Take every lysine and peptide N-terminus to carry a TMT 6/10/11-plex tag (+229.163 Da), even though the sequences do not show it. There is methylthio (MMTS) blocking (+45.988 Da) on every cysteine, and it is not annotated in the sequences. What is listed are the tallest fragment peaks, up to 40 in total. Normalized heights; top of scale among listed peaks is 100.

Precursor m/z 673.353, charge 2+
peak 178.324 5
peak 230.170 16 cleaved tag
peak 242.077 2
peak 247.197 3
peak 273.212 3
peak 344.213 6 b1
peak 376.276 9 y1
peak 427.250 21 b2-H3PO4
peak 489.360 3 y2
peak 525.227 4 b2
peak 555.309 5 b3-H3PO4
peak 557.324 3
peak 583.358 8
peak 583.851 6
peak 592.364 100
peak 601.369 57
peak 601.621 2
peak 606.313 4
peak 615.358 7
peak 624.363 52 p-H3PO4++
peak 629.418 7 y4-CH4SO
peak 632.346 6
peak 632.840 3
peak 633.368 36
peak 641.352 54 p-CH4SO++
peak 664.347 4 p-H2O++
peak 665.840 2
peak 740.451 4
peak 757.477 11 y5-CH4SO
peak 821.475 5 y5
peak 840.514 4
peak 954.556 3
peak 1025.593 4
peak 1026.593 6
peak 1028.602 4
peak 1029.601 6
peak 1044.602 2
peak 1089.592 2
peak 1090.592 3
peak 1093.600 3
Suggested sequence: NT[+79.9663]QGM[+15.9949]LK
Estimated probability: 99%
Other contenders: none
Formula: C48[13C]8H99N12[15N]2O19PS | Bonds covered: 4 of 6 | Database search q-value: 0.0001 | Protein: Myosin-4 (Myh4, Q5SX39)

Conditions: Biological source: Mus musculus. Sample details: strain: C57BL/6J; material: quadriceps muscle; extract: TiO2 phosphopeptide enrichment (acetyl-lysine flow-through); sex: male; mixed groups: young, aged, aged + Corylin, pooled reference. Peptides were generated by digestion with trypsin. Source instrument: Orbitrap Fusion Lumos.